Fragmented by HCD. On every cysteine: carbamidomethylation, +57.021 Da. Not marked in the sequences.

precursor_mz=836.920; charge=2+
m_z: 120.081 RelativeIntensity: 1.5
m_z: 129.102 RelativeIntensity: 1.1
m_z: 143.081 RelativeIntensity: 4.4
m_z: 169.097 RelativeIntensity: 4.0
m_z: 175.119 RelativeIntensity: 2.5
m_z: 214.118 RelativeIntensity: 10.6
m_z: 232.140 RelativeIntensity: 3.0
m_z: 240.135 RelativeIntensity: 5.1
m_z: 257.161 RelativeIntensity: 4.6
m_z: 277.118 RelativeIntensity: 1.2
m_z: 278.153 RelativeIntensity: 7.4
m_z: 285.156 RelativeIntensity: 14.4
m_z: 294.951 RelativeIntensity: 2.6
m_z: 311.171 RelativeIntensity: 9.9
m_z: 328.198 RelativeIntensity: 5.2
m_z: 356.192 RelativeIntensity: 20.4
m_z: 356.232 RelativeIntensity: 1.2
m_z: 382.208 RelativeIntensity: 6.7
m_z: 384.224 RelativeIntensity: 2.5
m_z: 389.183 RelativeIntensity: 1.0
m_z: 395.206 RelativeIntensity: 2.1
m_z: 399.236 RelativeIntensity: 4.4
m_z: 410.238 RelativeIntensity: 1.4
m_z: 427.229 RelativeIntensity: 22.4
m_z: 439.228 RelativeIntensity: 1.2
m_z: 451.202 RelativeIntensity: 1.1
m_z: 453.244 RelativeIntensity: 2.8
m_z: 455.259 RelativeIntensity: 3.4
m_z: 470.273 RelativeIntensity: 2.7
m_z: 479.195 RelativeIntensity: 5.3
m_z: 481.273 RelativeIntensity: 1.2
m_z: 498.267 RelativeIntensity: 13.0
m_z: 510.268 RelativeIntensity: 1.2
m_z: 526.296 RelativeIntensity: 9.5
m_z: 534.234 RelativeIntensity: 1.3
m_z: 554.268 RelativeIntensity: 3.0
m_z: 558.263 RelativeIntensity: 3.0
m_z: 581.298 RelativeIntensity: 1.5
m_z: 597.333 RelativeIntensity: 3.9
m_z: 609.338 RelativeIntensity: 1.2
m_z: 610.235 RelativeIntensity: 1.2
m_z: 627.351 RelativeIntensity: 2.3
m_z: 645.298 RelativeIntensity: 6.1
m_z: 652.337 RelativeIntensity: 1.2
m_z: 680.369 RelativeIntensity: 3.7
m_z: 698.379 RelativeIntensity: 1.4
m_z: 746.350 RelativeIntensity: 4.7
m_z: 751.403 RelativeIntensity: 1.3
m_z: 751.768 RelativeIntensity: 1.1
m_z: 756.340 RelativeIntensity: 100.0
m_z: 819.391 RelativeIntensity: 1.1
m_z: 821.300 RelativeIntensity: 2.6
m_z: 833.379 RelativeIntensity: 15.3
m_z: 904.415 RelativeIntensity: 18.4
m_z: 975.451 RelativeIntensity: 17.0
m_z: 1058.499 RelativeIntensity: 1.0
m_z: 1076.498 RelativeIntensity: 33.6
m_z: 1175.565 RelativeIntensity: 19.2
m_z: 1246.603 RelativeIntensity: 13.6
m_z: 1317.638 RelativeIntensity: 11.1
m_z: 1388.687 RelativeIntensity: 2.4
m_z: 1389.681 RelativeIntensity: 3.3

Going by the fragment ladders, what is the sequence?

Precursor record: m/z 836.920 | charge 2+ | neutral mass 1671.825 Da.

y-ion series, C-terminus onward, starting at 19.018 (water plus a proton):
y1 175.119: +156.101 = R
y2 232.140: +57.021 = G
y3 395.206: +163.066 = Y
y4 558.263: +163.057 = Y
y5 645.298: +87.035 = S
y6 746.350: +101.052 = T
y7 833.379: +87.029 = S
y8 904.415: +71.036 = A
y9 975.451: +71.036 = A
y10 1076.498: +101.047 = T
y11 1175.565: +99.067 = V
y12 1246.603: +71.038 = A
y13 1317.638: +71.035 = A
y14 1388.687: +71.049 = A
Intact peptide (MH+) less the final y ion: 284.15 = a gap that may be F + H, or Q + R (this step gives no order)

b ladder, starting at 1.007 for a proton, read from the N-terminus:
b2 143.081: +142.074 = tentatively A + A
b3 214.118: +71.037 = A
b4 285.156: +71.038 = A
b5 356.192: +71.036 = A
b6 427.229: +71.037 = A
b7 498.267: +71.038 = A
b8 597.333: +99.066 = V
b9 698.379: +101.046 = T

What the steps support is [142.074 Da]AAAAAVTAASTSYYGR; they leave the rest open.

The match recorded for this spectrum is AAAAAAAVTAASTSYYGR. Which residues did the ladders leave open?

The gap of 142.074 is AA, calculated 142.074.
Peptide mass: 1671.822 Da (calculated).

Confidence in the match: almost certain
Explained peaks: 175.119 y1 +R, 232.140 y2 +G, 395.206 y3 +Y, 558.263 y4 +Y, 645.298 y5 +S, 746.350 y6 +T, 833.379 y7 +S, 904.415 y8 +A, 975.451 y9 +A, 1076.498 y10 +T, 1175.565 y11 +V, 1246.603 y12 +A, 1317.638 y13 +A, 1388.687 y14 +A, 143.081 b2 +AA, 214.118 b3 +A, 285.156 b4 +A, 356.192 b5 +A, 427.229 b6 +A, 498.267 b7 +A, 597.333 b8 +V, 698.379 b9 +T, 680.369 b9-H2O, 751.403 b10-H2O, 257.161 a4, 328.198 a5, 399.236 a6, 470.273 a7, 1389.681 y14 M+1